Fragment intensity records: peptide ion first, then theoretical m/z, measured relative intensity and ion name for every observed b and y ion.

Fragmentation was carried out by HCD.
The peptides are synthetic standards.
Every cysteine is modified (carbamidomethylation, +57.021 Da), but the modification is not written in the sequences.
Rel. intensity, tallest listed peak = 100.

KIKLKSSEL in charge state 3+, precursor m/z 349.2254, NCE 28
132.102 100 y1
242.186 21 b2
306.234 2 b5++
349.750 3 b6++
370.281 11 b3
393.266 16 b7++
457.787 42 b8++
483.365 11 b4
563.304 2 y5
611.460 6 b5
676.388 2 y6
698.492 3 b6
804.483 2 y7

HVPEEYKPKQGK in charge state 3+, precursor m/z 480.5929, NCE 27
147.113 1 y1
204.134 2 y2
237.135 45 b2
279.174 2 y5++
332.193 2 y3
424.753 13 y7++
463.230 3 b4
489.274 5 y8++
553.796 1 y9++
557.341 30 y5
592.273 10 b5
602.322 100 y10++
651.856 11 y11++
685.436 3 y6
755.336 9 b6
848.499 3 y7
883.431 2 b7
977.541 3 y8
1106.584 1 y9

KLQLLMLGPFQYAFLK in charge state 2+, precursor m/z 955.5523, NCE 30
147.113 8 y1
260.197 28 y2
370.245 17 b3
407.265 20 y3
478.302 21 y4
483.329 23 b4
596.413 31 b5
641.366 9 y5
716.905 7 b12++
727.453 23 b6
769.424 9 y6
825.957 6 b14++
840.538 41 b7
897.559 19 b8
1013.545 37 y8
1070.567 100 y9
1183.651 42 y10
1269.739 7 b11
1314.692 39 y11
1427.776 29 y12

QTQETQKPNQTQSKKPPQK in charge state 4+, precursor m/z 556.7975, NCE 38
147.113 16 y1
230.114 91 b2
275.171 7 y2
372.224 11 y3
469.277 100 y4
579.992 8 y15+++
597.372 22 y5
642.357 9 y11++
665.692 21 y17+++
690.883 86 y12++
754.931 28 y13++
812.499 21 y7
940.557 9 y8
1041.605 12 y9

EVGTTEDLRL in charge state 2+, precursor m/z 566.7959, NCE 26
132.102 2 y1
229.118 20 b2
286.140 3 b3
288.203 9 y2
373.706 8 y6++
387.187 4 b4
401.287 23 y3
424.230 5 y7++
452.740 3 y8++
488.235 1 b5
501.249 1 b9++
502.275 3 y9++
516.314 24 y4
617.278 1 b6
645.357 41 y5
732.305 1 b7
746.404 69 y6
847.452 11 y7
904.473 100 y8
1003.542 1 y9

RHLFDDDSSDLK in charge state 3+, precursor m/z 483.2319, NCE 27
147.113 23 y1
147.587 5 b2++
204.129 20 b3++
260.197 75 y2
277.664 18 b4++
294.167 62 b2
335.177 54 b5++
375.224 5 y3
390.175 2 y7++
392.690 36 b6++
407.251 100 b3
450.204 43 b7++
462.256 14 y4
493.720 18 b8++
521.222 5 y9++
537.236 3 b9++
549.288 38 y5
554.320 20 b4
577.764 3 y10++
594.749 54 b10++
646.294 2 y11++
651.291 2 b11++
664.315 30 y6
669.347 16 b5
779.342 38 y7
784.374 8 b6
894.369 74 y8
899.401 11 b7
986.433 2 b8
1041.437 18 y9
1188.492 7 b10

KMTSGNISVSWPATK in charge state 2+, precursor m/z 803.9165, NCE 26
147.113 11 y1
248.160 15 y2
260.143 12 b2
319.198 6 y3
361.190 6 b3
416.250 100 y4
448.222 3 b4
505.244 2 b5
602.330 14 y5
619.287 5 b6
644.821 5 b12++
680.340 3 b13++
689.362 26 y6
730.864 6 b14++
732.371 17 b7
739.869 7 y14++
788.430 8 y7
819.403 5 b8
875.462 31 y8
918.471 19 b9
988.546 10 y9
1005.503 11 b10
1102.589 7 y10
1159.611 11 y11
1191.583 48 b11
1246.643 14 y12
1288.635 2 b12
1347.690 42 y13
1359.673 11 b13
1460.720 7 b14
1478.731 19 y14

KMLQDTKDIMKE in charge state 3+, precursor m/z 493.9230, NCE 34
148.060 100 y1
251.146 1 b4++
260.143 40 b2
276.155 68 y2
308.660 1 b5++
382.205 15 y6++
407.196 23 y3
423.231 2 b7++
432.728 61 y7++
480.745 22 b8++
490.242 5 y8++
501.285 3 b4
520.280 12 y4
537.287 10 b9++
554.271 10 y9++
602.807 5 b10++
610.813 20 y10++
616.312 33 b5
635.307 34 y5
666.854 4 b11++
676.333 19 y11++
763.402 6 y6
845.455 2 b7
864.450 4 y7
960.482 6 b8
979.477 7 y8
1073.566 3 b9
1107.535 3 y9
1204.606 2 b10

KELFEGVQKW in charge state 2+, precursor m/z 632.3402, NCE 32
205.097 36 y1
258.145 26 b2
324.174 2 b5++
333.192 87 y2
371.229 33 b3
447.229 7 y7++
461.251 22 y3
518.297 32 b4
530.295 4 b9++
560.319 7 y4
617.341 34 y5
647.340 35 b5
704.361 36 b6
746.383 29 y6
803.430 100 b7
893.452 46 y7
931.488 93 b8
1006.536 59 y8
1059.583 25 b9
1135.578 40 y9